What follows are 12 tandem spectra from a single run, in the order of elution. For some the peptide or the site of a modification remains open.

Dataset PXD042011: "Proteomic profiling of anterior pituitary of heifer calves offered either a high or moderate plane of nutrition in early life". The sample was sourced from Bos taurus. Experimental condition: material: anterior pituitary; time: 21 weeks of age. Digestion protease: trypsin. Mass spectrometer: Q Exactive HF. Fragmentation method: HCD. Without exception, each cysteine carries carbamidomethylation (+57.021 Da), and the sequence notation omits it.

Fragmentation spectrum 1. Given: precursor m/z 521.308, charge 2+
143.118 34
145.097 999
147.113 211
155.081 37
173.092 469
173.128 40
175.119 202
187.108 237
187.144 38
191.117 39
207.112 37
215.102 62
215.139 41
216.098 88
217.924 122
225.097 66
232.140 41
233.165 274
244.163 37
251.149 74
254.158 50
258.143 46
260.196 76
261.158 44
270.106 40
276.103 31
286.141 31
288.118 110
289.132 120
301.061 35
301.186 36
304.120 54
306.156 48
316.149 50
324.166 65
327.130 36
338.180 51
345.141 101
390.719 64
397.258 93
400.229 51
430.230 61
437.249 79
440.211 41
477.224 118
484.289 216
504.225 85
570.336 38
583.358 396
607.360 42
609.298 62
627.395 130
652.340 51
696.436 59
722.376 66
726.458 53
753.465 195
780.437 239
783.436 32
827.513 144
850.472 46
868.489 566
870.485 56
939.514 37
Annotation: 187.11 = a2 | 147.11 = y1 | 827.51 = y8 | 627.40 = y6 | 215.10 = b2 | 726.46 = y7 | 316.15 = b3 | 306.16 = b6-NH3++ | 301.19 = y3
Likeliest peptide: DVTVGRLPGK [0.60]
Observed mass: 1040.601 Da
Probable co-eluting peptide: TADGIVSHLK, 2+, precursor 520.79. Ions: 173.09 = b2 | 260.20 = y2 | 288.12 = b3 | 345.14 = b4 | 397.26 = y3 | 484.29 = y4 | 583.36 = y5 | 696.44 = y6 | 753.47 = y7 | 868.49 = y8

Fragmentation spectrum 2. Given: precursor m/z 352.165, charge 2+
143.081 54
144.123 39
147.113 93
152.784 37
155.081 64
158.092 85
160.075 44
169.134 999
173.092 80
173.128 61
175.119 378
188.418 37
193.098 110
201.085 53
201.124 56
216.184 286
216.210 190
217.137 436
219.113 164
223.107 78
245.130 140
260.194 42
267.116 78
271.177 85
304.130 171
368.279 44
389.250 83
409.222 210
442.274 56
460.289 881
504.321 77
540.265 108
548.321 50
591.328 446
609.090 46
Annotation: no assignments
Likeliest peptide: unknown
Observed mass: 702.315 Da

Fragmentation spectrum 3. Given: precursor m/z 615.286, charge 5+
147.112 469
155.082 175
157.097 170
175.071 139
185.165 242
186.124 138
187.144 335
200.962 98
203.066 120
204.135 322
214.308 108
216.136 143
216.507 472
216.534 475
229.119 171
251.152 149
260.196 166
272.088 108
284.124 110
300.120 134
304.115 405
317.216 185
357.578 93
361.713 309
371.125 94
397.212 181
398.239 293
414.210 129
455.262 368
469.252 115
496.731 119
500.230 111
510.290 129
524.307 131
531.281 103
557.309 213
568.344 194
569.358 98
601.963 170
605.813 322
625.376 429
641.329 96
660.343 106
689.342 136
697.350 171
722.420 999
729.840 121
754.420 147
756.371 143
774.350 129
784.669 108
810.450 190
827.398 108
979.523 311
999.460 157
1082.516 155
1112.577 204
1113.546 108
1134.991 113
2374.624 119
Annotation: 722.42 = y8 | 147.11 = y1 | 455.26 = y5 | 361.71 = y8++ | 398.24 = y4 | 568.34 = y6 | 203.07 = a2
Likeliest peptide: DDFKEVEKSDEDSDGDRPQASPGLGPGPK [0.60]
Observed mass: 3071.394 Da

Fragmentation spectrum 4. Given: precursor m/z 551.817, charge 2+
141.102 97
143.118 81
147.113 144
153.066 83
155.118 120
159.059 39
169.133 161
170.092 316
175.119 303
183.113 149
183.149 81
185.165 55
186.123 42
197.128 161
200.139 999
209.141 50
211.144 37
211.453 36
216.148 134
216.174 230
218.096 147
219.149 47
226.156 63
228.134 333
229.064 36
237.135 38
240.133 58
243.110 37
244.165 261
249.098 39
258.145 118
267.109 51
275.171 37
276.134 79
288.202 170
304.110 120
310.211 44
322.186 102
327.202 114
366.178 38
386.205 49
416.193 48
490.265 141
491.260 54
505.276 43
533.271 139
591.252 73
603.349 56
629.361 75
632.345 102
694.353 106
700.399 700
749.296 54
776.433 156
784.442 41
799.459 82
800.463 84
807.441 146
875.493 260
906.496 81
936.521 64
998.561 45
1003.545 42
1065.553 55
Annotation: 700.40 = b6 | 175.12 = y1 | 197.13 = b2 | 169.13 = a2 | 807.44 = y6 | 694.35 = y5 | 800.46 = b7 isotope | 799.46 = b7 | 906.50 = y7 | 386.21 = y3-NH3 | 310.21 = PVL internal | 1003.55 = y8
Likeliest peptide: VPVLYQVER [0.90]
Elemental formula: C51H83N13O14; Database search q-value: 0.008; Observed mass: 1101.619 Da

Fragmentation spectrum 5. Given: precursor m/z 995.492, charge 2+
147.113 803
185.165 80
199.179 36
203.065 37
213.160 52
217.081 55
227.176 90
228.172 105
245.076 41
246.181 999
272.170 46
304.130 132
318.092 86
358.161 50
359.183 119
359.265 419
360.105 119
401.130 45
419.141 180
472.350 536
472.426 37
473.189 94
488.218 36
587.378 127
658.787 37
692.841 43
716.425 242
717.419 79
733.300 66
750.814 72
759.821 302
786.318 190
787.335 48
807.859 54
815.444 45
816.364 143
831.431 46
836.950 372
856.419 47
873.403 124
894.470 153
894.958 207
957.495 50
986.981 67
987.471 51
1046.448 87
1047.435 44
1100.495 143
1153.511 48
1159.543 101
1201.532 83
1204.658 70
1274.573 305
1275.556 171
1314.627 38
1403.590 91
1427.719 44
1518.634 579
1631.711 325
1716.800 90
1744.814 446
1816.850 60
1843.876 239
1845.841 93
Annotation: 246.18 = y2 | 147.11 = y1 | 1518.63 = b13 | 472.35 = y4 | 1744.81 = b15 | 359.27 = y3 | 836.95 = y14++ | 1631.71 = b14 | 1274.57 = b11 | 759.82 = b13++ | 716.43 = y6 | 1843.88 = b16 | 419.14 = b4 | 894.47 = y15++ | 816.36 = b14++ | 587.38 = y5 | 360.11 = DED internal | 228.17 = y2-H2O | 1159.54 = b10 | 473.19 = LDED internal | 1403.59 = b12 | 1716.80 = a15 | 227.18 = LL internal | 1046.45 = b9 | 318.09 = b3 | 185.17 = LV-CO internal | 750.81 = b13-H2O++ | 1204.66 = y10 | 986.98 = prec-NH3++ | 733.30 = PYLDED internal | 217.08 = DT internal | 807.86 = b14-NH3++ | 213.16 = LV internal | 358.16 = LDE internal | 831.43 = y7 | 401.13 = b4-H2O | 245.08 = DE internal | 203.07 = b2 | 199.18 = LL-CO internal
Likeliest peptide: SDDTPNRPYLDEDLLVK [0.99]
Elemental formula: C86H136N22O32; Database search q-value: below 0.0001; Observed mass: 1988.969 Da

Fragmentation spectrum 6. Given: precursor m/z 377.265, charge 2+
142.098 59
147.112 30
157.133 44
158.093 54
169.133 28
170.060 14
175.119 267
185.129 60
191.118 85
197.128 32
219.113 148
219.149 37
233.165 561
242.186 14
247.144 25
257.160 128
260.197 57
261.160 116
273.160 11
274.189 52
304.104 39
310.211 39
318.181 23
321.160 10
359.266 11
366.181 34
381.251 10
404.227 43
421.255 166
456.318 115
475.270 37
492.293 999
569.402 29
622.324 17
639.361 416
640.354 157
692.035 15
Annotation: 456.32 = y4 | 185.13 = b2 | 260.20 = y2 | 157.13 = a2 | 147.11 = y1 | 569.40 = y5 | 242.19 = y2-H2O | 359.27 = y3
Likeliest peptide: IAIPVLK [0.90]
Elemental formula: C37H68N8O8; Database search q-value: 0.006; Observed mass: 752.515 Da

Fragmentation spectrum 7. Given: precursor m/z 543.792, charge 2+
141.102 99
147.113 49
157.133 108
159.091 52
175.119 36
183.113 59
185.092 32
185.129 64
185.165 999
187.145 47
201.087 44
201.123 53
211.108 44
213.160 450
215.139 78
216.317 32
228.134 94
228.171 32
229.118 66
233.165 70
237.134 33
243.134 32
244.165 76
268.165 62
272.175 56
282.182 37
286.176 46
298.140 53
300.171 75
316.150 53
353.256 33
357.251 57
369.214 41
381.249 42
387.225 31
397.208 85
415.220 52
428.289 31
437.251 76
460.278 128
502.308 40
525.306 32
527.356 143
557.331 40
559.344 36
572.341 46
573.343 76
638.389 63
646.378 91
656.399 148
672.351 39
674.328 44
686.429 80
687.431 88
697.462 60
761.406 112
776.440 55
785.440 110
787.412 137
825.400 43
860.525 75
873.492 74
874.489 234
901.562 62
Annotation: 656.40 = y6 | 785.44 = y7 | 147.11 = y1
Likeliest peptide: DVSELPKGNK [0.30] / TVDVTPETPK [0.10]
The fragments do not clearly separate these candidates.
Observed mass: 1085.569 Da

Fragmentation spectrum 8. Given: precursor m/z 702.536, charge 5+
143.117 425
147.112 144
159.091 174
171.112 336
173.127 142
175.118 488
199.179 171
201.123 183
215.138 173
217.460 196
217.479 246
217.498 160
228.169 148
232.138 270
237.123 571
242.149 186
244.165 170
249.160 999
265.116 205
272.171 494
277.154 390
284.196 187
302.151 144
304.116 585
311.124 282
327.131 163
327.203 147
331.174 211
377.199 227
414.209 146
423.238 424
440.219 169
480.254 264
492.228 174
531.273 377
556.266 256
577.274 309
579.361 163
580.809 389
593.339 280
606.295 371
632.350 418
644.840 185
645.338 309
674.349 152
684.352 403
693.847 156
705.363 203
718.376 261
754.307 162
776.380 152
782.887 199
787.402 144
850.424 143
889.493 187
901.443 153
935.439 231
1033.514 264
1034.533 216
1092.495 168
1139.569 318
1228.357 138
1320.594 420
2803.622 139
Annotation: 249.16 = a2 | 175.12 = y1 | 423.24 = y7++ | 1320.59 = b11 | 632.35 = y5 | 277.15 = b2 | 580.81 = y10++ | 531.27 = y9++ | 577.27 = YYIH internal | 718.38 = y12++ | 782.89 = y13++ | 644.84 = y11++ | 440.22 = b3 | 1092.50 = b9 | 414.21 = YIH internal
Likeliest peptide: IYYIHTADDEVKM[+15.9949]DSFEFQVTDGRNPVFR [0.90]
Elemental formula: C157H230N40O50S; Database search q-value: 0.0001; Observed mass: 3507.644 Da

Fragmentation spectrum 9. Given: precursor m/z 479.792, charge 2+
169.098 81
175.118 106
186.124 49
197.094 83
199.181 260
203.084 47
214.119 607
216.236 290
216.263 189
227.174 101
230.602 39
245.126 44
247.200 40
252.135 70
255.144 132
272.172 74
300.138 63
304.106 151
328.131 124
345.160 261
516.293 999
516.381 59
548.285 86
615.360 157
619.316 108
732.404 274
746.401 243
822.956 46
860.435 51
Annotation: 732.40 = y6 | 199.18 = a2 | 619.32 = y5 | 175.12 = y1 | 227.17 = b2 | 548.29 = y4
Likeliest peptide: LIIAMLER [0.80]
Observed mass: 957.569 Da

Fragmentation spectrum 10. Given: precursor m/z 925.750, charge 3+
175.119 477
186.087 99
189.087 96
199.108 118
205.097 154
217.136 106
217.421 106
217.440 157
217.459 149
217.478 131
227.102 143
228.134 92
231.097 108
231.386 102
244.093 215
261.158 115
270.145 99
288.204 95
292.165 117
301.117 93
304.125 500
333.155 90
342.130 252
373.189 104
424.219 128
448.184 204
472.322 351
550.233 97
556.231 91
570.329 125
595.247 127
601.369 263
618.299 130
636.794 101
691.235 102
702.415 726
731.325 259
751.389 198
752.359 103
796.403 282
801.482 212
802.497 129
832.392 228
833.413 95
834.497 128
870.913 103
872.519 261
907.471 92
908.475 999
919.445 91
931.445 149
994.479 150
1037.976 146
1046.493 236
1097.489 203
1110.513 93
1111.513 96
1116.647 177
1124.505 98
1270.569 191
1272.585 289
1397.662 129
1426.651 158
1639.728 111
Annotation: no assignments
Likeliest peptide: no confident match
Observed mass: 2774.228 Da

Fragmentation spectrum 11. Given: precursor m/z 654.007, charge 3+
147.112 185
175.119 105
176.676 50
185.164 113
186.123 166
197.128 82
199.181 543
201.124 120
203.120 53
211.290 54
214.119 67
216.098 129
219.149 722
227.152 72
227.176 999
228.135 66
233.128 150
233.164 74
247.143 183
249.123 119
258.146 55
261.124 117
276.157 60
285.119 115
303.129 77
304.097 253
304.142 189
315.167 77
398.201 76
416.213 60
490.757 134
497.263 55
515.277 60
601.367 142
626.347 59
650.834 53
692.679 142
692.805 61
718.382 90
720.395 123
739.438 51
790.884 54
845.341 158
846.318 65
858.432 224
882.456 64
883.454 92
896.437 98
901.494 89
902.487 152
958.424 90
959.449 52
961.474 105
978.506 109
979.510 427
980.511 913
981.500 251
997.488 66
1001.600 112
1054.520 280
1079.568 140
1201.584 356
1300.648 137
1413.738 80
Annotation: 980.51 = b11 | 147.11 = y1 | 490.76 = y10++ | 883.45 = y9
Likeliest peptide: TGLASSPPTPAPEPTPTGGPK [0.35]
Observed mass: 1958.999 Da
Probable co-eluting peptide: VFTNSLVFGTSDRVYEK, 3+, precursor 654.67. Ions: 247.14 = b2 | 276.16 = y2 | 1054.52 = y9 | 1201.58 = y10 | 1300.65 = y11 | 1413.74 = y12

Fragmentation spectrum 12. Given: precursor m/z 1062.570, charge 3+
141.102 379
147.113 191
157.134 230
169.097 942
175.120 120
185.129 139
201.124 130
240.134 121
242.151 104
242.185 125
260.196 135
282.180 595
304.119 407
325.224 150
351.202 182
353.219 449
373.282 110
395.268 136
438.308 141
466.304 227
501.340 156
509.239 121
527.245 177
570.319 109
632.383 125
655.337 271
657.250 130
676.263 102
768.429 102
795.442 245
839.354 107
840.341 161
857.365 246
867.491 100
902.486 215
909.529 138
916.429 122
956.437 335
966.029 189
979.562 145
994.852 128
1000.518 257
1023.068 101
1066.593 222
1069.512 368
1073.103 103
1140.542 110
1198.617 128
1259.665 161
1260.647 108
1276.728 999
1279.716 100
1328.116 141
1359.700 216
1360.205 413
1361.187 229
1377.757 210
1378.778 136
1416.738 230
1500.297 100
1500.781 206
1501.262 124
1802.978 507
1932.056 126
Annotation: no assignments
Likeliest peptide: no confident match
Observed mass: 3184.688 Da